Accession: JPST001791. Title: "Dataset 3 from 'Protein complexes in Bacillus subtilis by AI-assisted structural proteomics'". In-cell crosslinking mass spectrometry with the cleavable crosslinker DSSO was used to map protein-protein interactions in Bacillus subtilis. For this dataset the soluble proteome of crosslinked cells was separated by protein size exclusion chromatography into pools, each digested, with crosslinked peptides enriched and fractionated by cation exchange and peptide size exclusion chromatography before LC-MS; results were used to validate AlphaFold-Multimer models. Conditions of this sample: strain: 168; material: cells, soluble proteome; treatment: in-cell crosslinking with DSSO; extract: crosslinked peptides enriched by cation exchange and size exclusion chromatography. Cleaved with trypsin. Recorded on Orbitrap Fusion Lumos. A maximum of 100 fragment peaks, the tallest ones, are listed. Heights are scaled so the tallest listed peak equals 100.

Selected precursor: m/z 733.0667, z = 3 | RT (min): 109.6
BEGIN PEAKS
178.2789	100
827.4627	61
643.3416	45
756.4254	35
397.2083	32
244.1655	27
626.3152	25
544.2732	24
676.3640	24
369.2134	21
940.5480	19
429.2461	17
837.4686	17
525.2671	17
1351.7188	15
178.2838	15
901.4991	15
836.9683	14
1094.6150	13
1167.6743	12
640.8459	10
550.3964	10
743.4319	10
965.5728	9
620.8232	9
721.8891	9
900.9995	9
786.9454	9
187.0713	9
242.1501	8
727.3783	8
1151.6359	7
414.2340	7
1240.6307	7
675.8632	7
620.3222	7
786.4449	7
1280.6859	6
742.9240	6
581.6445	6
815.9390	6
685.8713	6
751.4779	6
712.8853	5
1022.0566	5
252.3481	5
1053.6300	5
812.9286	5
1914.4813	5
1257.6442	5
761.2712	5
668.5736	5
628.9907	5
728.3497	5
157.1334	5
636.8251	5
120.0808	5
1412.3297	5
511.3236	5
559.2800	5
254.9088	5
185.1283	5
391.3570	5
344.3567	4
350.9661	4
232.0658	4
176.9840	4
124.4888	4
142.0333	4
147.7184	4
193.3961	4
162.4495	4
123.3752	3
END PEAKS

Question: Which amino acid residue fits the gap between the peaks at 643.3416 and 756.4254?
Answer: The difference is 113.0838, which corresponds to leucine or isoleucine (L/I), residue mass 113.0841.

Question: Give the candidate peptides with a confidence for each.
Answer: [Gln->pyro-Glu]-QTALQTSFGINLLALVDGQPK
Match confidence: 99%

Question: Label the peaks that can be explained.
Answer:
- y2, 244.1655
- y4, 429.2461
- y5, 544.2732
- y6, 643.3416
- y7, 756.4254
- y8, 827.4627
- y8++, 414.2340
- y9, 940.5480
- y10, 1053.6300
- y11, 1167.6743
- y14++, 742.9240
- y15++, 786.4449
- y16++, 836.9683
- y17++, 900.9995
- b4, 397.2083
- b5, 525.2671
- b6, 626.3152
- b12, 1257.6442
- b12-NH3, 1240.6307
- a4, 369.2134
- int AL-CO, 157.1334
- int AL, 185.1283
- int LQ, 242.1501
- imm F, 120.0808
- y14++ isotope, 743.4319
- y15++ isotope, 786.9454
- y16++ isotope, 837.4686
- y17++ isotope, 901.4991

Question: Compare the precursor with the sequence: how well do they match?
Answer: m/z (calc) = 733.0670; error = -0.3 ppm.